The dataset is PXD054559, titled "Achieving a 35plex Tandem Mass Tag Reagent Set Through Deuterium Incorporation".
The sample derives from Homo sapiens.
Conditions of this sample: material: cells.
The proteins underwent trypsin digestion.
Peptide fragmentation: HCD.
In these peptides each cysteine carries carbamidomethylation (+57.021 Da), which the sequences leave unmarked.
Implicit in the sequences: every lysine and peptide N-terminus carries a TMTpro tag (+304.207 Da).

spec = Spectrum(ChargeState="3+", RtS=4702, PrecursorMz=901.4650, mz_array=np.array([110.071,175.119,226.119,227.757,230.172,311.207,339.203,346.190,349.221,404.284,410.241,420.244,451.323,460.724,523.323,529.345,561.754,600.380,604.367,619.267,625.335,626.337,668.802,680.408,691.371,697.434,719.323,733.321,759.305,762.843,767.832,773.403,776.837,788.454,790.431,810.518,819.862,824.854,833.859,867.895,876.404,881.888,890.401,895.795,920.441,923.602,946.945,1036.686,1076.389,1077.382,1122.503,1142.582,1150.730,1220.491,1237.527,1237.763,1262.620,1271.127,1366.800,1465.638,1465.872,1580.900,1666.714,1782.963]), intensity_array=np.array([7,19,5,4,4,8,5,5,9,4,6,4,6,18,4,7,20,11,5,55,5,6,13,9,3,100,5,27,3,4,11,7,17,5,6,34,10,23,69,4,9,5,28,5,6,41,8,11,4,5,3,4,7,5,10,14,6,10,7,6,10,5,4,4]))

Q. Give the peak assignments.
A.
175.119  y(1)
529.345  y(5)
600.380  y(6)
697.434  y(7)
349.221  y(7)++
810.518  y(8)
923.602  y(9)
1036.686  y(10)
1150.730  y(11)
1237.763  y(12)
1366.800  y(13)
1465.872  y(14)
1580.900  y(15)
1782.963  y(17)
420.244  b(1)
691.371  b(3)
346.190  b(3)++
920.441  b(5)
460.724  b(5)++
1122.503  b(7)
561.754  b(7)++
1237.527  b(8)
619.267  b(8)++
668.802  b(9)++
1465.638  b(10)
733.321  b(10)++
776.837  b(11)++
1666.714  b(12)
833.859  b(12)++
890.401  b(13)++
946.945  b(14)++
680.408  y(7)-NH3
1220.491  b(8)-NH3
767.832  b(11)-H2O++
824.854  b(12)-H2O++
881.888  b(13)-NH3++
895.795  prec-NH3+++
226.119  internal-PAG
339.203  internal-LPAG
410.241  internal-PAGIA
523.323  internal-PAGIAL

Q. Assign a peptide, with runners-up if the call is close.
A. DRDNDSDDVESNLLLPAGIALR
Assignment confidence: 90%

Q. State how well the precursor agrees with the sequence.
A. Calculation gives m/z 901.4687, hence an error of -4.1 ppm.